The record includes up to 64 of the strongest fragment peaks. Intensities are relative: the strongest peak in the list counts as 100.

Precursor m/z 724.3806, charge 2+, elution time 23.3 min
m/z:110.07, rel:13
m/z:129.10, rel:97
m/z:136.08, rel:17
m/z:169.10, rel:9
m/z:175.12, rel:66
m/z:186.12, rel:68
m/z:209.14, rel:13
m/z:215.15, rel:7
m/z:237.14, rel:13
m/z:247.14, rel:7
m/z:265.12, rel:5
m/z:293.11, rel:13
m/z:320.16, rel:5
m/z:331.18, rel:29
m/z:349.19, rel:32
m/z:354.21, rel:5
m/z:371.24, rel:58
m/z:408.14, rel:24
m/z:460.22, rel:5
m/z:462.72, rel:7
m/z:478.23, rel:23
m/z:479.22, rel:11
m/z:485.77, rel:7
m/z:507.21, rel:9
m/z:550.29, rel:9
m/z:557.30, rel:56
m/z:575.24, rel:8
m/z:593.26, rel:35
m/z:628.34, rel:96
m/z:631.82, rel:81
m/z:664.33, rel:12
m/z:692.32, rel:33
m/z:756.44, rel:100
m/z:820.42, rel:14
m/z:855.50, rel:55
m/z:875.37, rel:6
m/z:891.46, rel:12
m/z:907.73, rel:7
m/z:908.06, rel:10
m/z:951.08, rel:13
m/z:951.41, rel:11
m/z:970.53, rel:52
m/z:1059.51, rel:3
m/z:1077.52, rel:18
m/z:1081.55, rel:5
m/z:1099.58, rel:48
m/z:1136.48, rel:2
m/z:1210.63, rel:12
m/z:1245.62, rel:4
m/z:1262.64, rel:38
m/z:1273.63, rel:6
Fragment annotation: 175.12 -> y1, 371.24 -> y3, 557.30 -> y5, 628.34 -> y6, 756.44 -> y7, 855.50 -> y8, 970.53 -> y9, 485.77 -> y9^2, 1099.58 -> y10, 550.29 -> y10^2, 1262.64 -> y11, 631.82 -> y11^2, 186.12 -> b2, 349.19 -> b3, 478.23 -> b4, 593.26 -> b5, 692.32 -> b6, 820.42 -> b7, 891.46 -> b8, 1077.52 -> b10, 354.21 -> y3-NH3, 1245.62 -> y11-NH3, 169.10 -> b2-NH3, 331.18 -> b3-H2O, 460.22 -> b4-H2O, 1059.51 -> b10-H2O, 664.33 -> a6, 265.12 -> internal YE-CO, 293.11 -> internal YE, 408.14 -> internal YED, 507.21 -> internal YEDV, 136.08 -> imm. Y
Peptide: GKYEDVKAGEPVR
Conf.: 0.99
Other candidates: none
Mass error: -0.0 ppm
Share of listed intensity explained: 80%
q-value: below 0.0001
Precursor neutral mass: 1446.747 Da

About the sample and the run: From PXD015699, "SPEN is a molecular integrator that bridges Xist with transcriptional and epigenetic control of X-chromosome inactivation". The biological source of the sample is Mus musculus. Sample conditions: material: nuclear extract; extract: GFP-trap immunoprecipitate. For digestion, trypsin was used. These are HCD spectra acquired on Q Exactive HF-X.